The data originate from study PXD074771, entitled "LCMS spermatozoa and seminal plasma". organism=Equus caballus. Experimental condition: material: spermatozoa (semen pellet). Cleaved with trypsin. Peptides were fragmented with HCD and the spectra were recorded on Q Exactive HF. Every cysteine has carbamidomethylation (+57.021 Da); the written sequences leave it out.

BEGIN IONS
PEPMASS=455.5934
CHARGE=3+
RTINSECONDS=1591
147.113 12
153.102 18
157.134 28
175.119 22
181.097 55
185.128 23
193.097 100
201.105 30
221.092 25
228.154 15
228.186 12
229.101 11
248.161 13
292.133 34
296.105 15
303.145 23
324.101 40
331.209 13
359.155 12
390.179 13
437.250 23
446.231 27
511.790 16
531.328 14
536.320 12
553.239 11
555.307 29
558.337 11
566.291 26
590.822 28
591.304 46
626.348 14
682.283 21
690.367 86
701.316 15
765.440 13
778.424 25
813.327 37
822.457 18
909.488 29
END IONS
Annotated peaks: 909.488 y9, 555.307 y11^2, 157.134 a2, 590.822 y12^2, 437.250 HSIV internal, 185.128 b2, 175.119 y1, 822.457 y8, 511.790 y10^2, 531.328 y5, 626.348 y13^2, 765.440 y7, 331.209 y3
Top hit: LAASLSGPHSIVGR (prob. 99%)
Modifications: none | Error: +0.9 ppm | Protein: Superoxide dismutase [Cu-Zn] (SOD3, A0A9L0SUY6) | Organism: Equus caballus